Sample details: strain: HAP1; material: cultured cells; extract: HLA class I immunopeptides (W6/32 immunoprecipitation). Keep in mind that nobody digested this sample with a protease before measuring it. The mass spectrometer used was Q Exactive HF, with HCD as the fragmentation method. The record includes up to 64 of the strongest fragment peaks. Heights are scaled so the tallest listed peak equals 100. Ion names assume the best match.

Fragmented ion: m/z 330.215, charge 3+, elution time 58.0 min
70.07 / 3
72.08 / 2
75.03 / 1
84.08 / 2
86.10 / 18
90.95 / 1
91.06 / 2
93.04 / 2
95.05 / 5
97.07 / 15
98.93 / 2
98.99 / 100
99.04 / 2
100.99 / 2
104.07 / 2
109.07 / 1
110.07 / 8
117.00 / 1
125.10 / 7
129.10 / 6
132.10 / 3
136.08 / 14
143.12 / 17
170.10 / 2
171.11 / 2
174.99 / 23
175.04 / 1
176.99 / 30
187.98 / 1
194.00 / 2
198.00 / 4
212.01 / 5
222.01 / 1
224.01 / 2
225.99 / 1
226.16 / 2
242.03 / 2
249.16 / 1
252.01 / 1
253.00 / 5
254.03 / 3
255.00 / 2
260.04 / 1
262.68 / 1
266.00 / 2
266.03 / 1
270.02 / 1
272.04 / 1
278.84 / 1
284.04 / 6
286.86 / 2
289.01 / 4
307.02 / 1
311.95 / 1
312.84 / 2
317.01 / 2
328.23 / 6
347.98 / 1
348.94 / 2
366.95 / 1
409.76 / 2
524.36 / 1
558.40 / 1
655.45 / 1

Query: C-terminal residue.
L/I = leucine or isoleucine.

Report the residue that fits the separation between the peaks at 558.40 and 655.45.
The gap comes to 97.05. The residue that fits is proline (P), residue mass 97.05.

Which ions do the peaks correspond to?
y1 = 132.10, y5 = 558.40, y6 = 655.45, y6(2+) = 328.23, y7(2+) = 409.76, b2 = 171.11, a2 = 143.12, imm P = 70.07, imm V = 72.08, imm K-17 = 84.08, imm L/I = 86.10, imm Y = 136.08

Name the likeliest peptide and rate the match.
  GLYPKVAKI, 98%